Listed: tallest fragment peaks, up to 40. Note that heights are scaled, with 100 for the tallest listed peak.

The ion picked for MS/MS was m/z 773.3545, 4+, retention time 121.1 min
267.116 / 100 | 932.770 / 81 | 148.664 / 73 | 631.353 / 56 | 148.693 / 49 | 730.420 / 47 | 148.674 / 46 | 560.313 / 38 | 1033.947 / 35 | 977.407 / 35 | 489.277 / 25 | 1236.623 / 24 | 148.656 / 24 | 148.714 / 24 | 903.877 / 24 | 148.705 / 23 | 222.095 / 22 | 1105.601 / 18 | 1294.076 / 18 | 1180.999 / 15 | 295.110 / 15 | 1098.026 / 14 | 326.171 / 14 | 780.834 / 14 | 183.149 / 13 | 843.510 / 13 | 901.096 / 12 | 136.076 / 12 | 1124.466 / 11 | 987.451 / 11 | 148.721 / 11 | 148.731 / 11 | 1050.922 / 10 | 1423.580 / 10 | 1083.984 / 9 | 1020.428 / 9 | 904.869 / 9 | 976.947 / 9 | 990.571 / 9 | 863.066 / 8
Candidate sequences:
1. MYPIDFEKDDDSNFHMDFIVAASNLR - probable, 90%
Mods: none
Chemical formula: C137H200N34O44S2
Calculated mass: 3089.3899 Da
Matched intensity: 54%
Backbone bonds with an ion: 11 of 25
Order taken from the database: M1-Y2, P3-E7, D9-H15, S23-R26
Ion assignments:
267.116 / 100 "a2" | 932.770 / 81 "y24+++" | 148.664 / 73 "none" | 631.353 / 56 "y6" | 148.693 / 49 "none" | 730.420 / 47 "y7" | 148.674 / 46 "none" | 560.313 / 38 "y5" | 1033.947 / 35 "y18++" | 977.407 / 35 "none" | 489.277 / 25 "y4" | 1236.623 / 24 "y11" | 148.656 / 24 "none" | 148.714 / 24 "none" | 903.877 / 24 "none" | 148.705 / 23 "none" | 222.095 / 22 "none" | 1105.601 / 18 "y10" | 1294.076 / 18 "none" | 1180.999 / 15 "b19++" | 295.110 / 15 "b2" | 1098.026 / 14 "y19++" | 326.171 / 14 "int PID" | 780.834 / 14 "none" | 183.149 / 13 "none" | 843.510 / 13 "y8" | 901.096 / 12 "none" | 136.076 / 12 "Imm-Y" | 1124.466 / 11 "b18++" | 987.451 / 11 "none" | 148.721 / 11 "none" | 148.731 / 11 "none" | 1050.922 / 10 "b17++" | 1423.580 / 10 "none" | 1083.984 / 9 "none" | 1020.428 / 9 "none" | 904.869 / 9 "none" | 976.947 / 9 "none" | 990.571 / 9 "y9" | 863.066 / 8 "none"

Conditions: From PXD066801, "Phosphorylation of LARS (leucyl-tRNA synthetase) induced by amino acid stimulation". The sample originates from Homo sapiens. Sample conditions: strain: HEK293T; material: cells; genotype: overexpression of FLAG-tagged LARS; extract: anti-FLAG affinity purification, in-gel digest of LARS band. Proteins were digested with trypsin. The mass spectrometer used for acquisition was Orbitrap Eclipse.